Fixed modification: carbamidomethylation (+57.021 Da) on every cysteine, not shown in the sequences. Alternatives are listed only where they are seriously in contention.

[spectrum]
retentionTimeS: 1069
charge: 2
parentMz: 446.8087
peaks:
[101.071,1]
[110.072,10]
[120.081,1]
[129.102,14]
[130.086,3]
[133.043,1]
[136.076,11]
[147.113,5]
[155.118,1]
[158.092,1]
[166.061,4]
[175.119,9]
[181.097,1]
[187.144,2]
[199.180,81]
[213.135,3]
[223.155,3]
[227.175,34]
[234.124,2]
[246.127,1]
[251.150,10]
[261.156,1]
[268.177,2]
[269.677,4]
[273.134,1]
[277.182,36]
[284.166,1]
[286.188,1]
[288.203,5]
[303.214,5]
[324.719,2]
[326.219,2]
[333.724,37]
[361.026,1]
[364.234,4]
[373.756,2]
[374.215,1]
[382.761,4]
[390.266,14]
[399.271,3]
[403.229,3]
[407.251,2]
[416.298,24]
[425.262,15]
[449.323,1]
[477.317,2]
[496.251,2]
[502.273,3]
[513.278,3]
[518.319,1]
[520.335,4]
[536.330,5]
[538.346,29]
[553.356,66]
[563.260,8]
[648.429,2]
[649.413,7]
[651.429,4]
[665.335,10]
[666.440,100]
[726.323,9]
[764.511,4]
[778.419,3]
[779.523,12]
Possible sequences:
1) LIIHLRK, probability 99%
Calculated mass: 891.6018 Da
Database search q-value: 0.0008
Species: Homo sapiens
Precursor neutral mass: 891.603 Da
Fragment assignments:
666.440: y5
199.180: a2
553.356: y4
333.724: y5(2+)
277.182: y4(2+)
227.175: b2
416.298: y3
390.266: y6(2+)
129.102: y1-H2O
779.523: y6
110.072: immonium H
251.150: internal IH
649.413: y5-NH3
536.330: y4-NH3
147.113: y1
303.214: y2
364.234: internal IIH
520.335: internal IHLR
399.271: y3-NH3
223.155: internal IH-CO
130.086: y1-NH3
407.251: internal HLR
477.317: b4
373.756: b6(2+)
449.323: a4
286.188: y2-NH3

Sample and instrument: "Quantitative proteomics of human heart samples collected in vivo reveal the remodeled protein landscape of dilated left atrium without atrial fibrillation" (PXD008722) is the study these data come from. The biological source of the sample is Homo sapiens. The sample: material: right atrium biopsy; clinical group: mitral valve regurgitation; fraction: 7. Protease for the digest: trypsin. Fragmentation was carried out by HCD, with Q Exactive as the instrument.